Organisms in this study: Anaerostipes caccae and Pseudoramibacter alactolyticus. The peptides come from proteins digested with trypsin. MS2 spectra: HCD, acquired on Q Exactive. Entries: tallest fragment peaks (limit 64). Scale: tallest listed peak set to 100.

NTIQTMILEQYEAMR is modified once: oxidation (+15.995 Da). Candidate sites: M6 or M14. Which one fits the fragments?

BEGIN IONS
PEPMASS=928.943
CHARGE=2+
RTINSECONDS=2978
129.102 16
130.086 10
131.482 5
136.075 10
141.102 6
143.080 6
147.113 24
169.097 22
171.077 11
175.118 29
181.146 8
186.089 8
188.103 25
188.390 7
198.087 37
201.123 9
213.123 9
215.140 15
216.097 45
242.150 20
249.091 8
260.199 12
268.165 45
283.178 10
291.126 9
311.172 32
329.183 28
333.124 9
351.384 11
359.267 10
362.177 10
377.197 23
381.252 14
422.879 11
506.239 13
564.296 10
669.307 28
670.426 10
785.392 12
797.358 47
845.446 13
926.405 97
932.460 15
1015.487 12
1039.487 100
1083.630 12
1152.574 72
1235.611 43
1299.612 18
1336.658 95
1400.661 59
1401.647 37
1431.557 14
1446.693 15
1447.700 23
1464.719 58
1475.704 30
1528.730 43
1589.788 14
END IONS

Site = M6; peptide = NTIQTM[Oxidation]ILEQYEAMR. Supporting ion data: y7 at 926.405, y8 at 1039.487 and y9 at 1152.574. Fit: M6, not M14.

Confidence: 90%
Fragment ions: 1039.487 [y8], 926.405 [y7], 1336.658 [y11-CH4SO], 1152.574 [y9], 1400.661 [y11], 1464.719 [y12-CH4SO], 797.358 [y6], 216.097 [b2], 1528.730 [y12], 1235.611 [y10-CH4SO], 198.087 [b2-H2O], 311.172 [b3-H2O], 175.118 [y1], 329.183 [b3], 669.307 [y5], 188.103 [a2], 377.197 [y3], 242.150 [int(IQ)], 1299.612 [y10], 215.140 [int(TI)], 506.239 [y4], 362.177 [int(TM[Oxidation]I)], 136.075 [immonium Y], 249.091 [int(TM[Oxidation])]